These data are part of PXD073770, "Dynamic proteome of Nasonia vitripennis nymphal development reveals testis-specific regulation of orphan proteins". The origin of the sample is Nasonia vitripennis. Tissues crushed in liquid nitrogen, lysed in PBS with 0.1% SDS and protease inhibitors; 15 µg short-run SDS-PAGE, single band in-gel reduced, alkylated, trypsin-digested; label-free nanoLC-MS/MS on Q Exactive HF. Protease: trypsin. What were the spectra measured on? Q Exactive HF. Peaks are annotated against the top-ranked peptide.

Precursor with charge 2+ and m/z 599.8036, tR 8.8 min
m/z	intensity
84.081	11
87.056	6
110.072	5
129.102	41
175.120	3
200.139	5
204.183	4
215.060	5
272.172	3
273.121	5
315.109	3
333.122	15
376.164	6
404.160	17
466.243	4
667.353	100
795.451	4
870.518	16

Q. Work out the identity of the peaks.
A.
y_1	175.120
y_2	272.172
y_6	667.353
y_7	795.451
b_3	333.122
b_4	404.160
y_4-NH3	466.243
b_3-H2O	315.109
a_4	376.164
internal AK	200.139
internal SNA	273.121
imm K-NH3	84.081
imm N	87.056

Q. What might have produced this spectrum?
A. MSNAKPSPNPR, probability 99%